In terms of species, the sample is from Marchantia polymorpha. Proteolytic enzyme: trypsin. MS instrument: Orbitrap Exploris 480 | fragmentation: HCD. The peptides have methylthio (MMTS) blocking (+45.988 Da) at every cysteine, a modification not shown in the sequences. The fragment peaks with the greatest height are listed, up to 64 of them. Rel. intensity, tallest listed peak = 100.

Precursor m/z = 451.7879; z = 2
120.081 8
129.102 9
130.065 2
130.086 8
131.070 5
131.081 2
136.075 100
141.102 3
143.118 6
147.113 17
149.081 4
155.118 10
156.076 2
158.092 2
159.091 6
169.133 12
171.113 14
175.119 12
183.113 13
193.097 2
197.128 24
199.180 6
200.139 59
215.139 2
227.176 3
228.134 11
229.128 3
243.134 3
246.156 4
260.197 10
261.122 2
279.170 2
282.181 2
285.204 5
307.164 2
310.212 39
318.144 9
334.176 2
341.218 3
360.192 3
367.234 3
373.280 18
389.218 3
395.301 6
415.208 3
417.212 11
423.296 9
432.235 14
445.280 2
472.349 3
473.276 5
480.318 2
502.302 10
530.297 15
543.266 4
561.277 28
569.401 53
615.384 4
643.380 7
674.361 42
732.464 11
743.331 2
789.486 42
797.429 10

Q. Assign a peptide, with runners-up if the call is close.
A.
1. IGYPVLIK, 99%

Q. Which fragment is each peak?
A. {"y1": 147.113, "y2": 260.197, "y3": 373.280, "y4": 472.349, "y5": 569.401, "y5^2+": 285.204, "y6": 732.464, "y7": 789.486, "b2": 171.113, "b3": 334.176, "b5": 530.297, "b6": 643.380, "y1-18": 129.102, "y1-17": 130.086, "a2": 143.118, "a5": 502.302, "a6": 615.384, "internal PV-28": 169.133, "internal PV": 197.128, "internal LI-28": 199.180, "internal LI": 227.176, "internal YP": 261.122, "internal PVL": 310.212, "internal GYP": 318.144, "internal YPV": 360.192, "internal GYPV": 417.212, "internal PVLI": 423.296, "internal YPVL": 473.276, "imm. Y": 136.075}

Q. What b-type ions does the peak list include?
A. b2, b3, b5 and b6.